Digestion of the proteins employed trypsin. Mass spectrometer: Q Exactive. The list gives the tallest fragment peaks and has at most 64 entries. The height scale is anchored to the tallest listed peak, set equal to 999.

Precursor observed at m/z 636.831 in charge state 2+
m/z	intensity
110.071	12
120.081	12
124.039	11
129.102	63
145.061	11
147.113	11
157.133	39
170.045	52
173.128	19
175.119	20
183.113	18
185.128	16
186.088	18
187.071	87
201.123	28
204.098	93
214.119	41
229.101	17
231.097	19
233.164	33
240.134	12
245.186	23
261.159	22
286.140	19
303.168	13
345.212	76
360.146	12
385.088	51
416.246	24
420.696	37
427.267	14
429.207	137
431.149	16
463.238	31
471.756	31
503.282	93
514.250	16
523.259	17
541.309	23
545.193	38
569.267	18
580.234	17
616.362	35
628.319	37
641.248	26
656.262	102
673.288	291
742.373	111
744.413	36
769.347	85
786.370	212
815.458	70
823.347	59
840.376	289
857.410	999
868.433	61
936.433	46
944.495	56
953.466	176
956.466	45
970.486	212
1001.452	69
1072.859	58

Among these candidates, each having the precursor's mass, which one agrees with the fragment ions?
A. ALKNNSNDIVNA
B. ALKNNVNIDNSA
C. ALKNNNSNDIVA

Option A. b and y ion matches: 10 for A, 3 for B and 4 for C.

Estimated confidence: confident, 99%
Fragment ions: b8 (857.410), b8-NH3 (840.376), b9 (970.486), b9-NH3 (953.466), b8++ (429.207), b7 (742.373), y2 (204.098), y2-NH3 (187.071), int(VN) (214.119), a2 (157.133), prec-NH3++ (628.319), b8-NH3++ (420.696), y4 (416.246), b5 (541.309), y3-NH3 (286.140), y2-H2O (186.088), int(NSND) (431.149), b2 (185.128), y5-NH3 (514.250), b4 (427.267), y3 (303.168)